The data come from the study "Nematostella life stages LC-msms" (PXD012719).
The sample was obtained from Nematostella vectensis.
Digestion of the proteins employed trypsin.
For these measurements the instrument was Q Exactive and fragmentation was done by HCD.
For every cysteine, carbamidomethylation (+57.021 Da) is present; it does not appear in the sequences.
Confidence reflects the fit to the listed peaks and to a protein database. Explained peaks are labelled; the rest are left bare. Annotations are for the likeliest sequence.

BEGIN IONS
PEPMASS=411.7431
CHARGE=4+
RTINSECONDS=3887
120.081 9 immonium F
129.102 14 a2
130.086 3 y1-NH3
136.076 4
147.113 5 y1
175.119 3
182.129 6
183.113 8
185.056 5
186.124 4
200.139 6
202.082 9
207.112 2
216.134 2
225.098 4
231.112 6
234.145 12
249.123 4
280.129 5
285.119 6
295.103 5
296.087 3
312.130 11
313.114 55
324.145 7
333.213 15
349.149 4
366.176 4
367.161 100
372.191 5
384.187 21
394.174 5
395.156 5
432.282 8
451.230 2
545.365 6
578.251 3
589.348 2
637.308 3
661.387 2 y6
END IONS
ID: GVNVFKQPITDLGKK, low
Precursor neutral mass: 1642.943 Da